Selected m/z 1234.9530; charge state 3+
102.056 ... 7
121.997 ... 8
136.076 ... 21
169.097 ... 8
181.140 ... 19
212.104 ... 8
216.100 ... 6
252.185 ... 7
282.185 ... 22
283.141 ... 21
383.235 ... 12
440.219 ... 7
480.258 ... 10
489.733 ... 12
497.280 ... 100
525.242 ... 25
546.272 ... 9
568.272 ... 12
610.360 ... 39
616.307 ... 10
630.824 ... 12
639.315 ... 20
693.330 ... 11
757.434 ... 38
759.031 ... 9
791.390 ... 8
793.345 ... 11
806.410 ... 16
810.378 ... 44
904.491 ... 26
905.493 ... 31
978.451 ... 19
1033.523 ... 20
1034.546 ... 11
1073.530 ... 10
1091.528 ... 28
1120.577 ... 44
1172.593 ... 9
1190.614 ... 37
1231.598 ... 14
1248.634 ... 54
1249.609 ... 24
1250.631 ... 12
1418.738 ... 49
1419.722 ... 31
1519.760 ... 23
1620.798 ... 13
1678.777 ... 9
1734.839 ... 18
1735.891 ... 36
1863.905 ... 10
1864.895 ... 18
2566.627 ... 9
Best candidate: VGEPGQAGNPALVSAYGTGLEGGTTGIQSEFFINTTR(+6) (confidence 99%)
Modifications: a heavy SILAC label on R37
Formula: C155[13C]6H250N44O56
Error: +2.8 ppm
Bond coverage: 20 of 36
Taxon: Homo sapiens
Neutral mass: 3701.837 Da
Order not shown by the fragments: V1-G5, G8-N9, P10-A11, S14-L20, E21-T24, G26-I27
Assignments: 497.280: y4 | 1248.634: y10 | 1418.738: y12 | 810.378: b9 | 1120.577: y9 | 610.360: y5 | 757.434: y6 | 1190.614: b13 | 1091.528: b12 | 904.491: y7 | 525.242: int PGQAGN | 1519.760: y13 | 282.185: y2 | 136.076: Y immonium | 283.141: int PGQ | 1033.523: y8 | 639.315: b7 | 181.140: y1 | 978.451: b11 | 1864.895: y17 isotope | 1231.598: y10-NH3 | 383.235: y3 | 568.272: b6 | 793.345: b9-NH3 | 1863.905: y17 | 1073.530: b12-H2O | 480.258: y4-NH3 | 616.307: y10-NH3++ | 1172.593: b13-H2O | 169.097: int PA | 212.104: int NP | 102.056: E immonium | 440.219: b5 | 216.100: int QS

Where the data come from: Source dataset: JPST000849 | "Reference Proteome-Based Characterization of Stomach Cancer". The sample material stems from Homo sapiens. Conditions of this sample: strain: SNU-1; material: cells; health: stomach cancer; fraction: fraction 7. The digest was prepared with trypsin. Measured on Q Exactive (HCD).